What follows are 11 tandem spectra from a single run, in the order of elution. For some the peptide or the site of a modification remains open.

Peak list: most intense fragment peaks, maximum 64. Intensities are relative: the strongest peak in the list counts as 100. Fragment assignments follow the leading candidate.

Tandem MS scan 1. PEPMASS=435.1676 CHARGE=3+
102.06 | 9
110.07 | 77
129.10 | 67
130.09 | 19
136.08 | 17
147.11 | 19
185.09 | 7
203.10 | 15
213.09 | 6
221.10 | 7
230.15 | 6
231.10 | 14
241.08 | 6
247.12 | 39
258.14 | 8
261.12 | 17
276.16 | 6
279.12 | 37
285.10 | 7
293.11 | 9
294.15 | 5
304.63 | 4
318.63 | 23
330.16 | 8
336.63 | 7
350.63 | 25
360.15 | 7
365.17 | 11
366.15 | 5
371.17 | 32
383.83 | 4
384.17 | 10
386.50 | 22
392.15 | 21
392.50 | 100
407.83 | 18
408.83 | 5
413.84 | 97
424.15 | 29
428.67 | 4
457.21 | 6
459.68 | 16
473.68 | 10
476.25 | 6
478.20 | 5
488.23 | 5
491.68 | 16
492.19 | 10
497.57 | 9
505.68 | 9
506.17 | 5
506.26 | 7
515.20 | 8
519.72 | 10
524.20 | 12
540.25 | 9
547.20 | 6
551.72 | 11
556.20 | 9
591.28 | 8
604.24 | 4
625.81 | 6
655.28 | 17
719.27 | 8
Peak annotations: precursor-CH4SO+++ 413.84, Imm-H 110.07, y1-H2O 129.10, b5++ 350.63, y1 147.11, y1-NH3 130.09, Imm-Y 136.08, b3-CH4SO 384.17, b4++ 293.11, y5 719.27, b2 285.10, y5++ 360.15, b2-CH4SO 221.10, y4 604.24, y6++ 428.67
Top candidate: HM[+15.9949]YHDM[+31.9898]YMK - 30%; alternatively HM[+15.9949]YHDMYM[+31.9898]K - 25%; alternatively anything else - 45%
Positional isomers that this scan does not fully resolve.

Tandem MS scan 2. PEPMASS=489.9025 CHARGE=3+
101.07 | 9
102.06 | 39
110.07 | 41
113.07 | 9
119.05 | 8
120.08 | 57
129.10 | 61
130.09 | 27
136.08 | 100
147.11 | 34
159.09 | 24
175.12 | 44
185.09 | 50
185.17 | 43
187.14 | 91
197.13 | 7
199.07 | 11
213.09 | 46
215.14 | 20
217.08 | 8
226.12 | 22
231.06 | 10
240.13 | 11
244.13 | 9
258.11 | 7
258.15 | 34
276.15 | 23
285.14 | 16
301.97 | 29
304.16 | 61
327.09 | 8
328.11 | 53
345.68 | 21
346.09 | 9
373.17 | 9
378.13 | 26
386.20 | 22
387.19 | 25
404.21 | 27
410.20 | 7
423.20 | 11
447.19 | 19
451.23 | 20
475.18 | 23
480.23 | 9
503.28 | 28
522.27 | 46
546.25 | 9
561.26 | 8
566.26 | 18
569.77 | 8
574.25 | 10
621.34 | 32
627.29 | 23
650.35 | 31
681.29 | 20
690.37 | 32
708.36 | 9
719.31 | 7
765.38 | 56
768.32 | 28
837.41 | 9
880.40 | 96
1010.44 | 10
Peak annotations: a2 187.14, y2 304.16, Imm-F 120.08, y1 175.12, Imm-E 102.06, y6 768.32, int(N[+0.9840]DF) 378.13, y10++ 627.29, y3++ 226.12, b2 215.14, y3 451.23, y5 681.29, y4 566.26, y8 1010.44, b10-NH3++ 574.25, int(DKE) 373.17, y9-NH3++ 561.26, y9++ 569.77, b2-H2O 197.13
Top candidate: TLDKELSN[+0.9840]DFER - 99%

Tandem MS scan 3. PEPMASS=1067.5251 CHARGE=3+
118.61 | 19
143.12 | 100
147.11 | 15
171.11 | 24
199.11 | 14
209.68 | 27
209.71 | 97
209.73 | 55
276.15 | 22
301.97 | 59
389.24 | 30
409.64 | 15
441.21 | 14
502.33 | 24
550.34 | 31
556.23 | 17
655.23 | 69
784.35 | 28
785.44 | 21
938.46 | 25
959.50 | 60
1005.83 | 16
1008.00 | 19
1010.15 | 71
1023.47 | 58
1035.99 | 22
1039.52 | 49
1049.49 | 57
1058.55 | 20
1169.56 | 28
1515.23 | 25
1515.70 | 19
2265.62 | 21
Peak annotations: a2 143.12, y9 959.50, y3 389.24, y4 502.33, b2 171.11, y2 276.15, y7 785.44, y18++ 1008.00, y14-NH3 1515.70, y1 147.11, int(PTNQ) 441.21
Top candidate: AVPTNQDLDTEPKKETEEDVSSPADIIEK with an M+2 precursor - 75%; alternatively AVPTN[+0.9840]QDLDTEPKKETEEDVSSPADIIEK with an M+1 precursor - 10%; alternatively anything else - 15%
The extra dalton could be deamidation or an isotope peak.

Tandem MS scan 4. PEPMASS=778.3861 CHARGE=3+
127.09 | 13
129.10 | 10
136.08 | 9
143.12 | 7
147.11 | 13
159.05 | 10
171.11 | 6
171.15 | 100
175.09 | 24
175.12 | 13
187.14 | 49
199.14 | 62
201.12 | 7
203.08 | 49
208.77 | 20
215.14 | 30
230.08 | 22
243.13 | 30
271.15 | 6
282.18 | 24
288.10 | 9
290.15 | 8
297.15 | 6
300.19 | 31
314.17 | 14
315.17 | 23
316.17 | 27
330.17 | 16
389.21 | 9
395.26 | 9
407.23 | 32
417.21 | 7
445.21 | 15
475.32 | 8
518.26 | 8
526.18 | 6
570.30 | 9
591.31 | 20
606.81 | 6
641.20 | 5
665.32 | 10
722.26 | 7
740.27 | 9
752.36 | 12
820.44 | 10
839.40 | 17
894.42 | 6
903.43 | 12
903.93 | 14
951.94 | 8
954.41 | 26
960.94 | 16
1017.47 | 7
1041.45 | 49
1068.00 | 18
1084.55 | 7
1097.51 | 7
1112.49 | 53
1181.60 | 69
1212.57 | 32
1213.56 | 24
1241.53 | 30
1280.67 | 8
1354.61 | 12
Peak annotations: a2 171.15, b2 199.14, b3 300.19, b3-H2O 282.18, y18++ 1068.00, y16++ 960.94, int(TID) 330.17, y15++ iso1 903.93, y1 147.11, y15++ 903.43, y1-H2O 129.10, y7 820.44, Imm-Y 136.08, b4-H2O 395.26, y16-H2O++ 951.94, y4 475.32, y9 1084.55, y15-H2O++ 894.42, y10++ 606.81
Top candidate: VVTIDSYEDVQTYSEESLKK - 40%; alternatively anything else - 60%

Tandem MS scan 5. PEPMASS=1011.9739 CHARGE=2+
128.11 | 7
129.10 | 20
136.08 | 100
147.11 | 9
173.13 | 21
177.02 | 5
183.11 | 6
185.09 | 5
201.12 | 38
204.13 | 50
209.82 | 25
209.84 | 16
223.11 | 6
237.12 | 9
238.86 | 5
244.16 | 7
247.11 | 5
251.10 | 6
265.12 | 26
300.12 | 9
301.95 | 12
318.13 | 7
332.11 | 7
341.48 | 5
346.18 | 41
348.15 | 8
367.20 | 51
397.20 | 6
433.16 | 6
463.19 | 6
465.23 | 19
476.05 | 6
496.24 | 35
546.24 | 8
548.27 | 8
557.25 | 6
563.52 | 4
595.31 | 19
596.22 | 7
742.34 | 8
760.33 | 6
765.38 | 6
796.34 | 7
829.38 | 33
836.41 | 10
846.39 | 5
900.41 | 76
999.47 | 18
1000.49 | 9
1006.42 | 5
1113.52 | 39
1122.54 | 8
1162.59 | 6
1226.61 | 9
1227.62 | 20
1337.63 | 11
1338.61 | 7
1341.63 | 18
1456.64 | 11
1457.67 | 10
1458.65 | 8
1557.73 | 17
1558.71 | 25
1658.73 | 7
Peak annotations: Imm-Y 136.08, y8 900.41, y3 367.20, y2 204.13, b3-H2O 346.18, y10 1113.52, b2 201.12, y4 496.24, y7 829.38, int(TY) 265.12, a2 173.13, y11 iso1 1227.62, y1-H2O 129.10, b4 465.23, y5 595.31, y9 999.47, y12 1341.63, y14 1557.73, y13 1456.64, y8-CH4SO 836.41, int(TY-CO) 237.12, y11 1226.61, int(TTD-H2O) 300.12, y1 147.11, y6 742.34, b10 1122.54, b5-H2O 548.27, b7 796.34, y15 1658.73, int(TTD) 318.13, int(TDD) 332.11, int(SM[+15.9949]VE) 463.19, int(TTDD) 433.16, y7-CH4SO 765.38, b2-H2O 183.11, b9-NH3 1006.42, int(M[+15.9949]V) 247.11
Top candidate: VTYTTDDLNVASM[+15.9949]VEYGK with an M+1 precursor - 99%

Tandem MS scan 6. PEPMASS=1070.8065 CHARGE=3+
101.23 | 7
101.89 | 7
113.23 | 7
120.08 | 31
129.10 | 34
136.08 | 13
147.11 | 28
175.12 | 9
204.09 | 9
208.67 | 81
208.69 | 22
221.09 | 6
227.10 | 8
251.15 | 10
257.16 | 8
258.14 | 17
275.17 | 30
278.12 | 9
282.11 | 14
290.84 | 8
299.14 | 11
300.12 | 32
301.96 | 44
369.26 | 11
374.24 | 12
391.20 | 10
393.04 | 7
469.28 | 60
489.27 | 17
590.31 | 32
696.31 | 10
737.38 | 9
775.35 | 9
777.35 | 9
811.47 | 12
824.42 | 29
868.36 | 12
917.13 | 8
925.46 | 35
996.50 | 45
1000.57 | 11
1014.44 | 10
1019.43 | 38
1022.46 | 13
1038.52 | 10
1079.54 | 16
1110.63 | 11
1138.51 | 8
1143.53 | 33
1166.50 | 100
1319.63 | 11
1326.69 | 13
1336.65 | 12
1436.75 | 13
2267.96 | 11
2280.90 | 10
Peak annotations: b9 1166.50, y9 996.50, b8 1019.43, y8 925.46, y1-H2O 129.10, y10 1143.53, y5 590.31, int(PSD) 300.12, Imm-F 120.08, y2 275.17, y7 824.42, y1 147.11, y2-NH3 258.14, y4 489.27, y10-CH4SO 1079.54, int(PSD-H2O) 282.11, y3 374.24, b3 369.26, y6 737.38, b6 775.35, a9 1138.51, y2-H2O 257.16
Top candidate: RVIC[+57.0215]MDDEFPSDVNSNWM[+15.9949]ATSFTDVQK with an M+2 precursor - 45%; alternatively RVIC[+57.0215]MDDEFPSDVN[+0.9840]SNWM[+15.9949]ATSFTDVQK with an M+1 precursor - 35%; alternatively RVIC[+57.0215]MDDEFPSDVNSN[+0.9840]WM[+15.9949]ATSFTDVQK with an M+1 precursor - 20%
The extra dalton could be deamidation or an isotope peak.

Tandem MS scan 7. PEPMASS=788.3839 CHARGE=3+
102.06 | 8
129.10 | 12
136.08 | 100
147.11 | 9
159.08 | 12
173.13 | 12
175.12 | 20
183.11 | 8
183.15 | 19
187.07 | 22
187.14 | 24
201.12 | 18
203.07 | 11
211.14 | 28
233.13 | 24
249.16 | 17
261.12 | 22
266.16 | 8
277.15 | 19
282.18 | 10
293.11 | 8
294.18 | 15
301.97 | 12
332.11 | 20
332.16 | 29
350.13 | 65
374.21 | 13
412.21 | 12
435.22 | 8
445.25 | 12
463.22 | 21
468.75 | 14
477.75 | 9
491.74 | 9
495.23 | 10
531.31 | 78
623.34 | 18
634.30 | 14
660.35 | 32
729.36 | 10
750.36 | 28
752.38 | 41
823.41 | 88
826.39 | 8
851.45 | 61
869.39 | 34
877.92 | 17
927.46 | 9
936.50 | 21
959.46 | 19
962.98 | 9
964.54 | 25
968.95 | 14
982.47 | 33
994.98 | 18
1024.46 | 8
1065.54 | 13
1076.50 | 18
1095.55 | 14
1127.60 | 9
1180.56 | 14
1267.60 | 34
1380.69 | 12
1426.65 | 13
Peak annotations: Imm-Y 136.08, y6 823.41, y4 531.31, y10 1267.60, b8 869.39, b9 982.47, y5 660.35, int(PYA) 332.16, y19+++ 750.36, b2 211.14, int(PY-CO) 233.13, int(PY) 261.12, y7 936.50, int(SDE) 332.11, y1 175.12, y16++ 959.46, int(IY) 277.15, a2 183.15, int(IS) 201.12, y17++ 994.98, y18++ 1076.50, int(IY-CO) 249.16, y15++ 877.92, b10 1095.55, y9 1180.56, y7++ 468.75, y10++ 634.30, y8 1065.54, b3 374.21, b13 1426.65, y6++ 412.21, int(IS-CO) 173.13, y11 1380.69, int(SD) 203.07, y16-CH4SO++ 927.46, y17-CH4SO++ 962.98, int(IS-H2O) 183.11, y4++ 266.16, int(YE) 293.11, Imm-E 102.06
Top candidate: IPYAYGM[+15.9949]GLISDEIYEPMKR with an M+1 precursor - 98%

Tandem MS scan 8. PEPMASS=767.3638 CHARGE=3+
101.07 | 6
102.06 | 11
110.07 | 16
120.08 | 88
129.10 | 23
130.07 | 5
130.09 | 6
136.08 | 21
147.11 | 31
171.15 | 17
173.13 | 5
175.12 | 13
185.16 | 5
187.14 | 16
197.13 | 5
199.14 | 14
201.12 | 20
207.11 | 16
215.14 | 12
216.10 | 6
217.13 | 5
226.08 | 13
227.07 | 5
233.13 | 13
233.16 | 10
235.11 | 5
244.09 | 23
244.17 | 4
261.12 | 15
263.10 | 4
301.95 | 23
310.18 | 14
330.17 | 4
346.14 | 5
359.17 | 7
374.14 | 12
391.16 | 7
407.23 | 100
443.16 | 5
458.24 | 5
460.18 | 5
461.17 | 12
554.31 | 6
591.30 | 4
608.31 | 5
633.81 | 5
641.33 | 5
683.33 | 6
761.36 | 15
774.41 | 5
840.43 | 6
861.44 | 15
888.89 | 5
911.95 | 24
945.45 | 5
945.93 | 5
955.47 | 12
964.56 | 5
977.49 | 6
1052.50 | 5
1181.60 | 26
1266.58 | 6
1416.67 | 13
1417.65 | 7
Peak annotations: y3 407.23, Imm-F 120.08, y1 147.11, y15++ 911.95, b2 244.09, y1-H2O 129.10, Imm-Y 136.08, int(VV-CO) 171.15, Imm-H 110.07, int(FS-CO) 207.11, precursor-H2O+++ 761.36, int(PY) 261.12, y2 310.18, int(VV) 199.14, b2-H2O 226.08, int(PY-CO) 233.13, b4-NH3 461.17, b3-NH3 374.14, y16++ 955.47, int(PFN) 359.17, b3 391.16, y8 977.49, y7 840.43, a1 101.07, a2 216.10, y11++ 683.33, y1-NH3 130.09, y10 1266.58, int(VP) 197.13, b15-H2O++ 888.89, int(FS) 235.11, b2-NH3 227.07, b4-H2O 460.18, y10++ 633.81, int(PFNV) 458.24, int(DF) 263.10
Top candidate: QDFSPFNVVAW[+31.9898]HGNYVPYK - 85%; alternatively anything else - 15%

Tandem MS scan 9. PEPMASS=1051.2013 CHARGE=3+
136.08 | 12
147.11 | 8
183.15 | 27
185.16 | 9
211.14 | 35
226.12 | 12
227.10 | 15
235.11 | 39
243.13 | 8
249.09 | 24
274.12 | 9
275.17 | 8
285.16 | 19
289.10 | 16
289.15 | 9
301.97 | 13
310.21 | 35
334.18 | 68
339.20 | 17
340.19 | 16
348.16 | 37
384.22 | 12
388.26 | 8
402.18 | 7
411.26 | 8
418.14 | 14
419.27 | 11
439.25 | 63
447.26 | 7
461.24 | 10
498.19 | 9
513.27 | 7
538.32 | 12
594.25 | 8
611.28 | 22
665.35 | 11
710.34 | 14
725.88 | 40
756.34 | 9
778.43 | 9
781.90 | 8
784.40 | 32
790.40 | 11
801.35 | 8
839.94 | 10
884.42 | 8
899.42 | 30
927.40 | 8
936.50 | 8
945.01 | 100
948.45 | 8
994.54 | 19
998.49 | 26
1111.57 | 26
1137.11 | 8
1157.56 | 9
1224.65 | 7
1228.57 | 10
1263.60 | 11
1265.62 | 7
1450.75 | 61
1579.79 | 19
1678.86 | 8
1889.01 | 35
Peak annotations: none
Top candidate: not identified

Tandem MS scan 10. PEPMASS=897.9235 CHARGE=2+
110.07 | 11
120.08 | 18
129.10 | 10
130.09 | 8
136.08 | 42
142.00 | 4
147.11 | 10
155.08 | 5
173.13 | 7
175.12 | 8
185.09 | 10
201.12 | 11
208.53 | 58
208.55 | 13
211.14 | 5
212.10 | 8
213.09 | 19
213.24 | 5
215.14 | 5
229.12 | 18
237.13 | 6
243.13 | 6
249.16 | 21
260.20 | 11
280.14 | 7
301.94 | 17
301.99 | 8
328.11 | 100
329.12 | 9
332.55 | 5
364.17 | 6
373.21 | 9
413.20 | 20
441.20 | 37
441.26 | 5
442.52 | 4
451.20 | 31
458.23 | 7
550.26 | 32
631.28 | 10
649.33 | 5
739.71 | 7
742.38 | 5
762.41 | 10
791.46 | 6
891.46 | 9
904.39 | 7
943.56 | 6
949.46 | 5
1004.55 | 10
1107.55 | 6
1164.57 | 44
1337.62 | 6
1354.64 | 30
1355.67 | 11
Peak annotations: b3 328.11, y10 1164.57, b4 441.20, y5 550.26, y4 451.20, y11 1354.64, a4 413.20, b2 213.09, int(DL) 229.12, int(DL-CO) 201.12, y1-H2O 129.10, b5 631.28, y1 147.11, y7 762.41, a2 185.09, y9 1004.55, y8 891.46, y1-NH3 130.09, b7 904.39, y3 364.17, y11-NH3 1337.62, int(LE) 243.13, y6 649.33, int(LE-CO) 215.14
Top candidate: DPDLW[+3.9949]C[+57.0215]LELVVSGC[+57.0215]K - 90%

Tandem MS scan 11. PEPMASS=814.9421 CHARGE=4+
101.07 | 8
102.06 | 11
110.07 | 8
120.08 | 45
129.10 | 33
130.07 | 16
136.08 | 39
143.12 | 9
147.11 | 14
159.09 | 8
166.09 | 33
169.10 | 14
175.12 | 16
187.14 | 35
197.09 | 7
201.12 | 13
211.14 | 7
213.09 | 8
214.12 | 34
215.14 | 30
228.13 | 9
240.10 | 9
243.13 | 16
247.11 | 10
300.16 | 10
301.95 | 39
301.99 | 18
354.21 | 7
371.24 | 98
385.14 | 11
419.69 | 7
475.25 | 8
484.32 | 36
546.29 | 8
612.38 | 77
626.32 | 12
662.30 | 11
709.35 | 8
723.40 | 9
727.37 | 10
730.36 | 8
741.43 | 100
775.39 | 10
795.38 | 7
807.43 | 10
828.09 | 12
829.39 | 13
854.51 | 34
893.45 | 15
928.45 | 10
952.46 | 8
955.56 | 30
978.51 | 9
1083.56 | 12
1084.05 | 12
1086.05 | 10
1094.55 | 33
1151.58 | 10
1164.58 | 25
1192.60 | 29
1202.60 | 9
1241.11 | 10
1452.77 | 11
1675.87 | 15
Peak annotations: y6 741.43, y3 371.24, y5 612.38, Imm-Y 136.08, y4 484.32, int(IT-CO) 187.14, y7 854.51, b2 214.12, b20++ 1094.55, int(IT) 215.14, y8 955.56, b22-H2O++ 1192.60, b10 1164.58, y1 175.12, int(LE) 243.13, b15 1675.87, int(PDGD) 385.14, Imm-E 102.06, y13 1452.77, int(LEG) 300.16, Imm-H 110.07, Imm-Q 101.07, int(PD) 213.09, y3-NH3 354.21, int(LP) 211.14, b2-NH3 197.09
Top candidate: VNPPDHYIDILEGIVKPDGDITIEQLPVR with an M+1 precursor - 85%; alternatively anything else - 15%

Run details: Species of origin: Arabidopsis thaliana. Atlas of the proteome and phosphoproteome of 30 tissues of Arabidopsis thaliana Col-0, with protein complex profiling by size-exclusion chromatography in leaf, flower and root, and a seed protein chase experiment with cycloheximide or MG132 over 8 to 24 h. Each sample was deeply fractionated offline, so runs are fractions of samples. Recorded for this sample: strain: Columbia-0; genotype: wild type. Cleavage enzyme: trypsin. MS instrument: Q Exactive HF | fragmentation: HCD.